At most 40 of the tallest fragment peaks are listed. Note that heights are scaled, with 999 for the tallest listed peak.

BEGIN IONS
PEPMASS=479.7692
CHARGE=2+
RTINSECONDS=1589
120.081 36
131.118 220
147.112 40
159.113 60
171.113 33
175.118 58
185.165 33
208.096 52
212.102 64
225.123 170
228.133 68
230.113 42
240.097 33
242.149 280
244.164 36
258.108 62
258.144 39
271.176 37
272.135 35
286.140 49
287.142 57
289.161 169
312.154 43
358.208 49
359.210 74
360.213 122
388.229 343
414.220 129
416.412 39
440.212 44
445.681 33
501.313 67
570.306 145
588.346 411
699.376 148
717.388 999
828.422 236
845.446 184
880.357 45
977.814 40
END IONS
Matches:
- IQESIVGGR	very strong, 99%
Modifications: none
Formula: C40H71N13O14
Share of listed intensity explained: 71%
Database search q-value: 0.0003
Neutral mass: 957.524 Da
Stretches of unproven order: none
Assignments: 175.12: y1; 225.12: b2-NH3; 230.11: int(QE-CO); 240.10: int(QE-H2O); 242.15: b2; 258.11: int(QE); 272.14: y3-NH3; 289.16: y3; 388.23: y4; 414.22: y8-H2O 2+; 440.21: b4-H2O; 501.31: y5; 588.35: y6; 699.38: y7-H2O; 717.39: y7; 828.42: y8-NH3; 845.45: y8

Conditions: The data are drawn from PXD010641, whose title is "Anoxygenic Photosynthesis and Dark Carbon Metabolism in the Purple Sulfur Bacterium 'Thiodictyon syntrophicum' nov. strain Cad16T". Species sampled: Candidatus Thiodictyon syntrophicum str. Cad16. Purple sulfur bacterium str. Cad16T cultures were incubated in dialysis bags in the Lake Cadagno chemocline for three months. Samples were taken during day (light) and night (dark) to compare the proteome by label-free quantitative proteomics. Sample conditions: strain: Cad16T; genome: GCA_002813775.1; material: cells from in situ dialysis bag culture; medium: autotrophic Pfennig's medium II; setting: Lake Cadagno chemocline, in situ. The protease used was trypsin. How were the spectra acquired? On Q Exactive, using HCD.